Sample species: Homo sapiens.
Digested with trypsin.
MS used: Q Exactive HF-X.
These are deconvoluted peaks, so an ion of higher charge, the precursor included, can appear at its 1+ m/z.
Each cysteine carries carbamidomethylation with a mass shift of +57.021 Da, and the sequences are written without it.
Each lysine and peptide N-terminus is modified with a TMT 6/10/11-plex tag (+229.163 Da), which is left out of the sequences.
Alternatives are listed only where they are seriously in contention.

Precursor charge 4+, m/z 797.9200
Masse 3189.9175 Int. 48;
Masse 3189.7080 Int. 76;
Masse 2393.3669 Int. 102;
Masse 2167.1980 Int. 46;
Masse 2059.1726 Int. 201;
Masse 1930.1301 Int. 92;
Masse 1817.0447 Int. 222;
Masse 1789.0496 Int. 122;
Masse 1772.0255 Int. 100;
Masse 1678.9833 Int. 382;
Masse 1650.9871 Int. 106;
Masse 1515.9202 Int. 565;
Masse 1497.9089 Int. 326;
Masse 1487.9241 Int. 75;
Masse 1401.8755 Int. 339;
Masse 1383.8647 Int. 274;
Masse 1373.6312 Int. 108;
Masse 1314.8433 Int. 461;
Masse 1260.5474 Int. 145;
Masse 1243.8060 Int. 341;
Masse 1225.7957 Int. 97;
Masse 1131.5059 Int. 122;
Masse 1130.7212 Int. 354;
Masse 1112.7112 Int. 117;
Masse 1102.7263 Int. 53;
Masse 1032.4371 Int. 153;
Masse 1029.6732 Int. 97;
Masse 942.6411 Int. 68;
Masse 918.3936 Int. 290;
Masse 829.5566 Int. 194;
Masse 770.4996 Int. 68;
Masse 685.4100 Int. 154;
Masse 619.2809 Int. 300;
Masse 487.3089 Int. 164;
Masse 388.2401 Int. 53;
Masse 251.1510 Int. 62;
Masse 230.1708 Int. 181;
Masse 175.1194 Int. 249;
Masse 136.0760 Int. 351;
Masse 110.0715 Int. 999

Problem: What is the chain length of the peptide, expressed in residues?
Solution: 25 residues.

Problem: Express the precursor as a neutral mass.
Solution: The calculation (m/z − 1.00728) × 4 returns 3187.651 Da.

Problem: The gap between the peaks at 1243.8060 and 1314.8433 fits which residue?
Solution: The step is 71.0373; alanine (A) has residue mass 71.0371 and matches it.

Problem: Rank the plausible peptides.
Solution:
1) KIEISTIASNYHLEVNPSDAGNSDR	very strong

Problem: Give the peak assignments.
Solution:
m/z 175.1194: y1
m/z 619.2809: y6
m/z 918.3936: y9
m/z 1032.4371: y10
m/z 1131.5059: y11
m/z 1260.5474: y12
m/z 1373.6312: y13
m/z 829.5566: b3
m/z 942.6411: b4
m/z 1029.6732: b5
m/z 1130.7212: b6
m/z 1243.8060: b7
m/z 1314.8433: b8
m/z 1401.8755: b9
m/z 1515.9202: b10
m/z 1678.9833: b11
m/z 1112.7112: b6-18
m/z 1225.7957: b7-18
m/z 1383.8647: b9-18
m/z 1497.9089: b10-18
m/z 1102.7263: a6
m/z 1487.9241: a10
m/z 1650.9871: a11
m/z 251.1510: int(HL)
m/z 110.0715: imm(H)
m/z 136.0760: imm(Y)
m/z 230.1708: intact tag

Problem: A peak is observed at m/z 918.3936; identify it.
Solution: The annotation at m/z 918.3936 is y9, which stands for the last 9 residues (PSDAGNSDR), charge 1+.